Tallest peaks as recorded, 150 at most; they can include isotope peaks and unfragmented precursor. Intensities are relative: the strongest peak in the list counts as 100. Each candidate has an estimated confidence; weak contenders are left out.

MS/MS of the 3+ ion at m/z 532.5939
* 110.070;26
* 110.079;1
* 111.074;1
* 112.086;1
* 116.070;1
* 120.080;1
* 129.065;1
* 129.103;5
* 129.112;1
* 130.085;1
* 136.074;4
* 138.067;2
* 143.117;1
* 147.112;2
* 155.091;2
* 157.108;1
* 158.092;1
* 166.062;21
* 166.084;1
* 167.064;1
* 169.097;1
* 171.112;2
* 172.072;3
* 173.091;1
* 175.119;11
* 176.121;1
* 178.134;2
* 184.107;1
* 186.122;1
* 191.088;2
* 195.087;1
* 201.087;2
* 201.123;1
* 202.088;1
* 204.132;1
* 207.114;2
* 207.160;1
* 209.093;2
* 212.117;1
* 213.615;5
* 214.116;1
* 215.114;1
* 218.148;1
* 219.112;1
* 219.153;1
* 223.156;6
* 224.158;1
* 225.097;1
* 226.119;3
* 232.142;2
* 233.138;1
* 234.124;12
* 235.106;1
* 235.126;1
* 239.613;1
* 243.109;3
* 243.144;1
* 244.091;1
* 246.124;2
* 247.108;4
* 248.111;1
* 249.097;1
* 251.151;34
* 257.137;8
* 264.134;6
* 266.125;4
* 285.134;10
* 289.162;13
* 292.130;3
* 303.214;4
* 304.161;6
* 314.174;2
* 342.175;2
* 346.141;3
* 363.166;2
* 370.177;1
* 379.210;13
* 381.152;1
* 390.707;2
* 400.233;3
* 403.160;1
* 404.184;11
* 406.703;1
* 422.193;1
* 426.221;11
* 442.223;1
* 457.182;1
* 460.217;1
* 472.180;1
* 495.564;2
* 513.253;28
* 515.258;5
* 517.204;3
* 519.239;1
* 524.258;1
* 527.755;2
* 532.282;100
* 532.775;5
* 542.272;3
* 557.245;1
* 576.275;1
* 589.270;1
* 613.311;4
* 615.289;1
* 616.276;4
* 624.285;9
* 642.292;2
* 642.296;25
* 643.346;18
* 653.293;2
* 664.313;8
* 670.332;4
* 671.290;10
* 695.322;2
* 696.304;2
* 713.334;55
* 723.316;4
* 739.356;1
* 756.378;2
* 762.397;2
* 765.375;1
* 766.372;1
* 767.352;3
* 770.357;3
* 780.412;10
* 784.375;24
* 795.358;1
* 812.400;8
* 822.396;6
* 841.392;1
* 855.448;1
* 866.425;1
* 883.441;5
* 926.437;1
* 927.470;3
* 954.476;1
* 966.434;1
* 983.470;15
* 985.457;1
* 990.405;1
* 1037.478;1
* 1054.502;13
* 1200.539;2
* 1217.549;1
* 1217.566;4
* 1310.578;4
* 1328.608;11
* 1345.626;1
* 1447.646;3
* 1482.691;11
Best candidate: IHQYAGNVAESHGGR
Certainty: 0.99
Lower-ranked matches: -
PTMs: none; Chemical formula: C67H102N24O22; Monoisotopic mass: 1594.7601 Da; Mass error: -0.1 ppm; Matched intensity: 56%; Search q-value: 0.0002; Precursor neutral mass: 1594.760 Da
Fragment ions: y7 (713.33); b2 (251.15); y5 (513.25); imm(H) (110.07); y6 (642.30); b7 (784.38); y10 (983.47); y11 (1054.50); y3 (289.16); b3 (379.21); y14 (1482.69); y13-NH3 (1328.61); y1 (175.12); y4 (426.22); y6-H2O (624.29); y8 (812.40); y13-H2O++ (664.31); a2 (223.16); int QY-CO (264.13); y4++ (213.62); b8 (883.44); y12 (1217.57); int HQ (266.13); imm(Y) (136.07); b6 (670.33); b5 (613.31); int AGN (243.11); int GN (172.07); b4 (542.27); int QY (292.13); b7-NH3 (767.35); y7-H2O (695.32); int AE (201.09); y11++ (527.76); int QYA (363.17); y7-NH3 (696.30); y2 (232.14); int YA-CO (207.11); int AGNV (342.18); y12-NH3 (1200.54); int VA (171.11); a7 (756.38); y9 (926.44); int AE-CO (173.09); y13 (1345.63); b8++ (442.22); int YA (235.11); y8++ (406.70); b4-H2O (524.26); y11-NH3++ (519.24); y1-NH3 (158.09); int VA-CO (143.12); y1 13C (176.12); int SH (225.10); y10-NH3 (966.43); imm(R-NH3) (112.09); imm(H) 13C (111.07); b2-H2O (233.14); b8-NH3 (866.43); int AG (129.07); y4++ 13C (214.12); y1-H2O (157.11); a2 13C (224.16); b9 (954.48); b7-H2O (766.37); a8 (855.45); y11-NH3 (1037.48); int HG (195.09); y2-NH3 (215.11); int AE 13C (202.09); imm(R) (129.11)

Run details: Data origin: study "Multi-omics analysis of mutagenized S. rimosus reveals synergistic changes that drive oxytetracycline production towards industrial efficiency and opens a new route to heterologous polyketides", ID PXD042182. Sample origin: Streptomyces rimosus subsp. rimosus. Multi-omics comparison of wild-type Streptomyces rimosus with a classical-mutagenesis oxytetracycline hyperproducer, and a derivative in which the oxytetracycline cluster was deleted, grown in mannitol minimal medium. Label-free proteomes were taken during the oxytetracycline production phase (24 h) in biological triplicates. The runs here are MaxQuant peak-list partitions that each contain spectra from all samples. The sample: material: cells. Peptides were produced with trypsin as the protease. The peptides were measured on Q Exactive HF. The peak lists were processed by MaxQuant, which moves fragments of known charge to their 1+ m/z.